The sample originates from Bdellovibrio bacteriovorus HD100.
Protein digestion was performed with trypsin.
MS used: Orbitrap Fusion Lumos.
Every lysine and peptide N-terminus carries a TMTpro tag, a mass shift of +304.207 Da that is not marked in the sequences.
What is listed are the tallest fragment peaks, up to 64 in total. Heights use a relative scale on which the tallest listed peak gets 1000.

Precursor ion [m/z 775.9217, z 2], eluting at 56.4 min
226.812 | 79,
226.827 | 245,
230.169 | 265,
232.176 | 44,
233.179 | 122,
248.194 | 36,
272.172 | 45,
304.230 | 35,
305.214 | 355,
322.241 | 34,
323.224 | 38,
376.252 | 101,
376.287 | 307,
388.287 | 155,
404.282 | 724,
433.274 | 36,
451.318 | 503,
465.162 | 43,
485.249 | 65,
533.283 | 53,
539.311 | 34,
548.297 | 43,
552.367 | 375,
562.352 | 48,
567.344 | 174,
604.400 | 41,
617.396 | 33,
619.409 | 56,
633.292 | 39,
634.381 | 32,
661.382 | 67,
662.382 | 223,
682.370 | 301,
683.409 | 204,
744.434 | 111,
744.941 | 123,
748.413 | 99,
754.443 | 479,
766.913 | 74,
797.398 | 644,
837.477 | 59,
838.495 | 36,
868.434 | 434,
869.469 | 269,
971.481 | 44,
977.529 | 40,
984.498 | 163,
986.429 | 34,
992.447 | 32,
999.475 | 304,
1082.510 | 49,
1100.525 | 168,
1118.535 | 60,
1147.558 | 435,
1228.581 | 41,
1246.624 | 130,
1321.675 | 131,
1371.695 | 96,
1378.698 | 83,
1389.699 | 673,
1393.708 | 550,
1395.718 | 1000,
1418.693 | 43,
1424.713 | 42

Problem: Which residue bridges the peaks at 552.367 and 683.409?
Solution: Difference 131.042, in line with methionine (M) (residue mass 131.040).

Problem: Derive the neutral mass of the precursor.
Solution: By the relation M = (m/z − 1.00728) × 2, M is 1549.829 Da.

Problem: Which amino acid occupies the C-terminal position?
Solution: K = lysine.

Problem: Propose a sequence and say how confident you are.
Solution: VYDDAMTK (99%)

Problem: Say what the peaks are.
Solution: 305.21 [cleaved tag], 376.29 [a1], 404.28 [b1], 451.32 [y1], 465.16 [int. YDDA], 552.37 [y2], 567.34 [b2], 682.37 [b3], 683.41 [y3], 754.44 [y4], 766.91 [precursor-18^2+], 797.40 [b4], 868.43 [b5], 869.47 [y5], 971.48 [a6], 984.50 [y6], 999.48 [b6], 1082.51 [b7-18], 1100.53 [b7], 1147.56 [y7]

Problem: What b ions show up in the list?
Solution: b1, b2, b3, b4, b5, b6 and b7.

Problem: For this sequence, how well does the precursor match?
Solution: Error in ppm: -1.2 (calculated m/z 775.9226).

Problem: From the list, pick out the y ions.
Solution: y1, y2, y3, y4, y5, y6 and y7.